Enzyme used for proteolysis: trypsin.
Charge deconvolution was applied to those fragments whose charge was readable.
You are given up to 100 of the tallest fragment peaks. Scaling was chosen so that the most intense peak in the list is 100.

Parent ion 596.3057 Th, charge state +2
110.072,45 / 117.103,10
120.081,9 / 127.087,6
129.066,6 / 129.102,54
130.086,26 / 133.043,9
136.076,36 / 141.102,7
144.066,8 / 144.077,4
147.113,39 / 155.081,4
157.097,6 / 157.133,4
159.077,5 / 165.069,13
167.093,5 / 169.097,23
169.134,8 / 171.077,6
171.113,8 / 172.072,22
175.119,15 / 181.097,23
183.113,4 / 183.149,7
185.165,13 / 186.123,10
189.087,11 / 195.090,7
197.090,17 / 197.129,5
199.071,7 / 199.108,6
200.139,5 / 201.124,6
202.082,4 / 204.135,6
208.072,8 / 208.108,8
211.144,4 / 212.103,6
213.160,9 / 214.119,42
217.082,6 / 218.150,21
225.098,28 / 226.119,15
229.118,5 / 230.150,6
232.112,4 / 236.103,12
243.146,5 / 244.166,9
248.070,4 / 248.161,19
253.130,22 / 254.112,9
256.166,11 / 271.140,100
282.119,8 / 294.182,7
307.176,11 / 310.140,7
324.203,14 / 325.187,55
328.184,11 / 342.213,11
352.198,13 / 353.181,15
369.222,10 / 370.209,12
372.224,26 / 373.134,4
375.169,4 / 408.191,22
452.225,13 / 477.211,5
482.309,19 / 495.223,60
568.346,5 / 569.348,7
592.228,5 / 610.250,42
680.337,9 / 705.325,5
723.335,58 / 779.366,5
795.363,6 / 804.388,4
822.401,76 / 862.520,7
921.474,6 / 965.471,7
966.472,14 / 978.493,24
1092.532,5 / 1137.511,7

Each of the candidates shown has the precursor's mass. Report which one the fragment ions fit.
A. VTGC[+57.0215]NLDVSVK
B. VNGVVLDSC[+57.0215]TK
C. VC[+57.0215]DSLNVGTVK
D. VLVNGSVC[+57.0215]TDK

B fits best. Matches among the b and y ions: 3 for A, 13 for B, 2 for C and 3 for D.

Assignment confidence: 99%
What each peak is: 129.102 y1-H2O | 130.086 y1-NH3 | 133.043 immonium C(cam) | 144.077 int(NG-CO) | 147.113 y1 | 157.097 int(GV) | 172.072 int(NG) | 185.165 int(VL-CO) | 186.123 a2 | 197.090 b2-NH3 | 201.124 int(LD-CO) | 213.160 int(VL) | 214.119 b2 | 229.118 int(LD) | 230.150 y2-H2O | 243.146 a3 | 248.070 int(SC[+57.0215]) | 248.161 y2 | 253.130 b3-H2O | 254.112 b3-NH3 | 256.166 int(GVV) | 271.140 b3 | 342.213 a4 | 352.198 b4-H2O | 353.181 b4-NH3 | 370.209 b4 | 408.191 y3 | 477.211 y4-H2O | 495.223 y4 | 610.250 y5 | 705.325 y6-H2O | 723.335 y6 | 804.388 y7-H2O | 822.401 y7 | 921.474 y8 | 978.493 y9 | 1092.532 y10